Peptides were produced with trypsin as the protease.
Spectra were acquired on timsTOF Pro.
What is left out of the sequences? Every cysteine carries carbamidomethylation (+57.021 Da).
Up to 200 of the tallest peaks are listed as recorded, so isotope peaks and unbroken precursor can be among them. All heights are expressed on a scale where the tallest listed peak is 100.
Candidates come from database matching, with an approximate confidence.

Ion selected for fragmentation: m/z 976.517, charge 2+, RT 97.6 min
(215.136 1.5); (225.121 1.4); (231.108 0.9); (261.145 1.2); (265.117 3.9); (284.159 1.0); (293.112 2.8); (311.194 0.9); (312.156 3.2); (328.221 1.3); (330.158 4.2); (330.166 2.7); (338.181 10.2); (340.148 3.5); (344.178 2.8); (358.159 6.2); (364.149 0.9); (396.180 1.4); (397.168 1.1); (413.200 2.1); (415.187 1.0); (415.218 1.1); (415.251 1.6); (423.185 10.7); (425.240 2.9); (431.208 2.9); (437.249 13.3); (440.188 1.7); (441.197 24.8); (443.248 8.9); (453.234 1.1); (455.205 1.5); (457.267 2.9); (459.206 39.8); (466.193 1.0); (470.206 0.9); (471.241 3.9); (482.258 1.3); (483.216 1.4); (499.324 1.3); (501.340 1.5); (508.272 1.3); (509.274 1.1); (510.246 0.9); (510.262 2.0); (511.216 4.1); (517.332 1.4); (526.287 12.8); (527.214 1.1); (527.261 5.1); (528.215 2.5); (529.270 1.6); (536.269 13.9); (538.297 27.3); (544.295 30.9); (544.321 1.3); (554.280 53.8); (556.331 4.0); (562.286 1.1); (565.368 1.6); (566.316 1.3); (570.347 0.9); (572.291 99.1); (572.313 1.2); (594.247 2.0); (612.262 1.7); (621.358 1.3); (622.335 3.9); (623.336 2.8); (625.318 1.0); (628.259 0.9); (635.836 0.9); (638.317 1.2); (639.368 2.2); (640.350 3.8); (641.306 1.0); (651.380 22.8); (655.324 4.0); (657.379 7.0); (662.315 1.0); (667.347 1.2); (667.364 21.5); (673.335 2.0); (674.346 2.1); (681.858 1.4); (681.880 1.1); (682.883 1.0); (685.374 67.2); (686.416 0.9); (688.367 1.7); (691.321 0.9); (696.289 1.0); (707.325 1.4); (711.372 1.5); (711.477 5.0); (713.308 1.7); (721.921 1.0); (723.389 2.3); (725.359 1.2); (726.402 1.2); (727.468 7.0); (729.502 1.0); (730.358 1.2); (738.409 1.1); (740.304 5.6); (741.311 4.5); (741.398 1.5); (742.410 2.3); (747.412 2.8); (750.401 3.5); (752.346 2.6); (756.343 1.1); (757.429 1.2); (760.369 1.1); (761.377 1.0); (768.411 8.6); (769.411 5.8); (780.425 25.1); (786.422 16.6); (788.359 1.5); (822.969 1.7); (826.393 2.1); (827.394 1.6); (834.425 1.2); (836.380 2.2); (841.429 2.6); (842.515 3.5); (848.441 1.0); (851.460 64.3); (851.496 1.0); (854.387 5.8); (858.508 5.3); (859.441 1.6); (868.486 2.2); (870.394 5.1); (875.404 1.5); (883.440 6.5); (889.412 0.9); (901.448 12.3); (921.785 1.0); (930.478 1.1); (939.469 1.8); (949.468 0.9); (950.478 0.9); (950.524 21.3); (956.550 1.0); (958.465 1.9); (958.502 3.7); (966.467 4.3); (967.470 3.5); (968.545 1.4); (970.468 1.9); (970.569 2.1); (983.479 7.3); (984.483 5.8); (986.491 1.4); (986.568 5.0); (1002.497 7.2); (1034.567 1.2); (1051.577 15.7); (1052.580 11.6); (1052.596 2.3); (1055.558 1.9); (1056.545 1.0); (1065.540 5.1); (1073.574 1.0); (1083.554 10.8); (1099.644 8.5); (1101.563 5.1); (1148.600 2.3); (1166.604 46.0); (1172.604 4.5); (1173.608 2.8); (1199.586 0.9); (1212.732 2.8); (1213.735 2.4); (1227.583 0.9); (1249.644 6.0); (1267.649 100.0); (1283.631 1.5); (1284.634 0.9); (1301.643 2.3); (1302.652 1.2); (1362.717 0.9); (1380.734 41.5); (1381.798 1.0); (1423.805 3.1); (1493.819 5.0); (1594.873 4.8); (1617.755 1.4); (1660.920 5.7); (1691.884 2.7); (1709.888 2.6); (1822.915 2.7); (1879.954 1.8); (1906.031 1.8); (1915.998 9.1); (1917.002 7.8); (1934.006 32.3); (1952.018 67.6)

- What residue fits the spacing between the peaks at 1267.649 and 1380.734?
  gap=113.085; residue=leucine or isoleucine (L/I); residue mass=113.084

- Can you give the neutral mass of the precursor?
  Applying (m/z − 1.00728) × 2 yields 1951.019 Da.

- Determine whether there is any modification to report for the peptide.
  Negative.

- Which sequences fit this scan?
  ELDTLITDTVAELTVYR (0.99)

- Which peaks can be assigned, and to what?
  215.136 is a(2); 225.121 is b(2)-H2O; 328.221 is int(TLI); 330.166 is a(3); 338.181 is y(2); 340.148 is b(3)-H2O; 344.178 is int(ELT); 358.159 is b(3); 415.218 is int(AELT); 437.249 is y(3); 441.197 is b(4)-H2O; 443.248 is int(LDTL); 459.206 is b(4); 526.287 is y(9)^2; 538.297 is y(4); 544.295 is a(5); 554.280 is b(5)-H2O; 572.291 is b(5); 625.318 is y(11)-H2O^2; 651.380 is y(5); 657.379 is a(6); 667.364 is b(6)-H2O; 685.374 is b(6); 738.409 is y(13)-H2O^2; 747.412 is y(13)^2; 768.411 is b(7)-H2O; 769.411 is b(7)-H2O M+1; 780.425 is y(6); 786.422 is b(7); 851.460 is y(7); 883.440 is b(8)-H2O; 901.448 is b(8); 950.524 is y(8); 1002.497 is b(9); 1051.577 is y(9); 1052.580 is y(9) M+1; 1073.574 is a(10); 1083.554 is b(10)-H2O; 1101.563 is b(10); 1148.600 is y(10)-H2O; 1166.604 is y(10); 1172.604 is b(11); 1173.608 is b(11) M+1; 1249.644 is y(11)-H2O; 1267.649 is y(11); 1283.631 is b(12)-H2O; 1284.634 is b(12)-H2O M+1; 1301.643 is b(12); 1302.652 is b(12) M+1; 1362.717 is y(12)-H2O; 1380.734 is y(12); 1493.819 is y(13); 1594.873 is y(14); 1691.884 is y(15)-H2O; 1709.888 is y(15); 1952.018 is precursor
Probably co-isolated: YEFATEILQM(+15.99)PIQLLK (2+), giving 293.112 is b(2); 501.340 is y(4); 511.216 is b(4); 612.262 is b(5); 711.477 is y(6); 741.311 is b(6); 854.387 is b(7); 858.508 is y(7); 967.470 is b(8); 986.568 is y(8); 1099.644 is y(9); 1212.732 is y(10); 1660.920 is y(14)